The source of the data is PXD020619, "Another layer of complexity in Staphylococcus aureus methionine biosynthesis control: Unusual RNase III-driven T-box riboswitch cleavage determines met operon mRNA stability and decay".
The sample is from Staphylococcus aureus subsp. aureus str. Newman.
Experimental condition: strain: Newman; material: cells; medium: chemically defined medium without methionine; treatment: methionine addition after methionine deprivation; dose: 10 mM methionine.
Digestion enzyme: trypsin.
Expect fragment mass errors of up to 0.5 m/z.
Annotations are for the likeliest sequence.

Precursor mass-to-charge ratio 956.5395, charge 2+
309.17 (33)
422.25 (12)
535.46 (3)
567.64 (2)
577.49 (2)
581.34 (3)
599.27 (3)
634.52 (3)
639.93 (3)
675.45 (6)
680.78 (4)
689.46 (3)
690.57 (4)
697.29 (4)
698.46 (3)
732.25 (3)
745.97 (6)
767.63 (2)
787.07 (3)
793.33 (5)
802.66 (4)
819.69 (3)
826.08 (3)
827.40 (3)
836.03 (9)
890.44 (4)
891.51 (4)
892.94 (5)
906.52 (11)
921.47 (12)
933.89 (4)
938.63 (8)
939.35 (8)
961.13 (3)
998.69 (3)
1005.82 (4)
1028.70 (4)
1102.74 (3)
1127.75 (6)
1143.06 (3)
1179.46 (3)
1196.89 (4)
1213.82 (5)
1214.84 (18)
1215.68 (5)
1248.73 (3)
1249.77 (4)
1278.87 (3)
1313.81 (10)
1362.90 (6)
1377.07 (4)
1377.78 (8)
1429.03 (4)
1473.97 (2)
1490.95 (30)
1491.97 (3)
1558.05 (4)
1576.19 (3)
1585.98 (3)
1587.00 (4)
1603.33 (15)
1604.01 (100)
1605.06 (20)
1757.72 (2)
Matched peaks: y(3) +PGK[Label:13C(6)15N(2)] (309.17), y(4) +I (422.25), y(5) +I (535.46), y(6) +V (634.52), y(9) +NK[Label:13C(6)15N(2)]N (998.69), y(10) +E (1127.75), y(11) +S (1214.84), y(12) +V (1313.81), y(13) +D (1429.03), y(14) +E (1558.05), y(15) 2+ +L (836.03), b(5) (599.27), b(9) (1028.70), b(11) +K[Label:13C(6)15N(2)]N (1278.87), b(12) +V (1377.78), b(13) +I (1490.95), b(14) +I (1604.01), y(11)-H2O (1196.89), b(5)-H2O (581.34), b(7)-H2O (767.63), b(13)-NH3 (1473.97), b(14)-H2O (1585.98), b(14)-NH3 (1587.00), y(11) M+1 (1215.68), b(13) M+1 (1491.97), b(14) M+1 (1605.06)
Candidate: LQLEDVSENK[Label:13C(6)15N(2)]NVIIPGK[Label:13C(6)15N(2)], probability 99%
Mods: a heavy SILAC label on K10 and a heavy SILAC label on K17; Intensity explained: 63%; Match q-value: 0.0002; Measured neutral mass: 1911.064 Da